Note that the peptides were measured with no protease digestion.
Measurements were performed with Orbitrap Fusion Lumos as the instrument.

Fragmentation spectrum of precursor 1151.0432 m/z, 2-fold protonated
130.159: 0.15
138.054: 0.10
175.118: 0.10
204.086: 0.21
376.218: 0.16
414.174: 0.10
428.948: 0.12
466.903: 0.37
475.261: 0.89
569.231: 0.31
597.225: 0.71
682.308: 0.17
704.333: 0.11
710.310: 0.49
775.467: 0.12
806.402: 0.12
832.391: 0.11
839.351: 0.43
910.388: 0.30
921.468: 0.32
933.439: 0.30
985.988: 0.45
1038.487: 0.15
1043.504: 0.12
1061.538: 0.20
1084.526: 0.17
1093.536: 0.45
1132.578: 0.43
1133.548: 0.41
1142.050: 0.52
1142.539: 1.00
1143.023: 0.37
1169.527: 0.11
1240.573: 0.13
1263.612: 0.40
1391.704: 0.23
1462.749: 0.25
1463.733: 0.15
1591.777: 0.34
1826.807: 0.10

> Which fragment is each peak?
1142.539,precursor-NH3++
475.261,y4
597.225,b5
1142.050,precursor-H2O++
710.310,b6
985.988,y17++
839.351,b7
1132.578,y10
1263.612,y11
1591.777,y14
921.468,y16++
569.231,a5
933.439,y8
910.388,b8
1462.749,y13
1391.704,y12
1061.538,y9
1084.526,b19++
1038.487,b9
1240.573,b11
1043.504,y18++
832.391,y7
704.333,y6
1169.527,b10

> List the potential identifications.
#1 SQDEHIEAKMAKTQNDGKRD: near certain, 99%

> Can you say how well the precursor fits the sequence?
The calculated value is m/z 1151.0480, and the resulting error is -4.2 ppm.

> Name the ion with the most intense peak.
The identity of the m/z 1142.539 peak is precursor-NH3++: the whole peptide after loss of ammonia.

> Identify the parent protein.
Uncharacterized protein LOC103513992 (LOC103513992, A0A1S3D998), residues 116 to 135.